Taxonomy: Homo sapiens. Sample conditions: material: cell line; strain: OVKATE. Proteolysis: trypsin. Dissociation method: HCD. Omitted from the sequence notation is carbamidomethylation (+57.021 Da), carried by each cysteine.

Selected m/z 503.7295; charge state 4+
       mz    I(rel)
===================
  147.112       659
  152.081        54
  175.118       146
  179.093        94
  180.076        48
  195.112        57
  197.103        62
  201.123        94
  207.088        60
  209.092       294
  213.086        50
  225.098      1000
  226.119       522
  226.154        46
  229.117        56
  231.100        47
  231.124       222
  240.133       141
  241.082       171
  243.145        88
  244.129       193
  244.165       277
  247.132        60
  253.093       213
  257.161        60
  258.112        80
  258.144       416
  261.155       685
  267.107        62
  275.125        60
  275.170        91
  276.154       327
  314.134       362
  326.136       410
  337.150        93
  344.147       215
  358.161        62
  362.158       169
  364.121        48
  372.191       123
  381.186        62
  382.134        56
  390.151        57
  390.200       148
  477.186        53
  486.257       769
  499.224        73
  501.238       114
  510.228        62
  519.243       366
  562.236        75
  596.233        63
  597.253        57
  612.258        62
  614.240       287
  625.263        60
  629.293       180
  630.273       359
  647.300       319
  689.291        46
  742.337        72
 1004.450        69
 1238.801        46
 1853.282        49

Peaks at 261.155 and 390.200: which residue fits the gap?
Spacing 129.045 -> glutamate (E), residue mass 129.043.

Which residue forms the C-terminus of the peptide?
Lysine, i.e. K.

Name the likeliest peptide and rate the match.
HSHHDKHEDNKQEENK 99%

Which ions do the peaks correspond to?
b2: 225.098
y2: 261.155
y1: 147.112
y4: 519.243
y5-NH3: 630.273
y5: 647.300
b5: 614.240
b3-H2O: 344.147
internal HD: 253.093
y2-NH3: 244.129
y5-H2O: 629.293
b3: 362.158
y3: 390.200
y3-H2O: 372.191
y4-H2O: 501.238
y2-H2O: 243.145
b9 2+: 562.236
b4: 499.224
b6: 742.337
y8: 1004.450
b5-H2O: 596.233
internal HDK: 381.186
a2: 197.103
internal DKHE: 510.228
internal HE: 267.107
internal HH: 275.125
internal HH-CO: 247.132
b2-H2O: 207.088
internal KQ: 257.161
internal HHD: 390.151
internal HED: 382.134
internal SHHD: 477.186

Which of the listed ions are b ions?
b2, b3, b4, b5, b6 and b9.